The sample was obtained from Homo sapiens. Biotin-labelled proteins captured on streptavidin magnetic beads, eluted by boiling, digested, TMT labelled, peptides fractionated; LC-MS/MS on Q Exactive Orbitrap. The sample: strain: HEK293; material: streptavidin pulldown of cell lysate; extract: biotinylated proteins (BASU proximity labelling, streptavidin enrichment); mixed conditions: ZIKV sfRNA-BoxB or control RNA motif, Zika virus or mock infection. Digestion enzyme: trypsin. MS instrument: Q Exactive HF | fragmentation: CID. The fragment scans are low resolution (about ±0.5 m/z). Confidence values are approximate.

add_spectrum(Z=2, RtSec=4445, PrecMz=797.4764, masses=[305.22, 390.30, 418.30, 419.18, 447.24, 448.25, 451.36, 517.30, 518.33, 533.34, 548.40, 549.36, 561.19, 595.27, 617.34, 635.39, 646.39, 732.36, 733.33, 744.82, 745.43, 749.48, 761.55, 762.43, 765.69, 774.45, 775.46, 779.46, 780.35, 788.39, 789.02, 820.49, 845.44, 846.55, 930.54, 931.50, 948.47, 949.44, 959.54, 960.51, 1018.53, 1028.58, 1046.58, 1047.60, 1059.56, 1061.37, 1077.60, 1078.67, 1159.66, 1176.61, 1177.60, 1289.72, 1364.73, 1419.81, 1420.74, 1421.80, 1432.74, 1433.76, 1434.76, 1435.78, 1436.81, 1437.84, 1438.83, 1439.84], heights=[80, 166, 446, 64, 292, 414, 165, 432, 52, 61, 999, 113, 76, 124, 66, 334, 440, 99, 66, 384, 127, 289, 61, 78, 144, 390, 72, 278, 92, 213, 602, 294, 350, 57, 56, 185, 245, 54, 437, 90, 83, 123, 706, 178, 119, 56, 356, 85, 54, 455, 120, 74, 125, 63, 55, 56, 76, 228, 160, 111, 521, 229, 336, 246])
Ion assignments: 390.30 (a1); 418.30 (b1); 419.18 (b1 M+1); 451.36 (y1); 517.30 (b2); 518.33 (b2 M+1); 548.40 (y2); 549.36 (y2 M+1); 617.34 (y3-H2O); 635.39 (y3); 646.39 (b3); 732.36 (y4-NH3); 749.48 (y4); 774.45 (b4); 775.46 (b4 M+1); 788.39 (precursor-H2O 2+); 820.49 (y5); 845.44 (b5); 846.55 (b5 M+1); 930.54 (y6-H2O); 931.50 (y6-NH3 or a6); 948.47 (y6); 949.44 (y6 M+1); 959.54 (b6); 960.51 (b6 M+1); 1018.53 (a7); 1028.58 (b7-H2O); 1046.58 (b7); 1047.60 (b7 M+1); 1059.56 (y7-H2O); 1077.60 (y7); 1078.67 (y7 M+1); 1159.66 (y8-NH3); 1176.61 (y8); 1177.60 (y8 M+1)
Assignment: (tmtpro)-LVEQANSPK(tmtpro)
Confidence: 99%
Chemical formula: C58[13C]14H122N14[15N]4O21; Protein match: Pre-mRNA-splicing factor SLU7 (SLU7, O95391); Species: Homo sapiens; Residues whose order the peaks leave open: none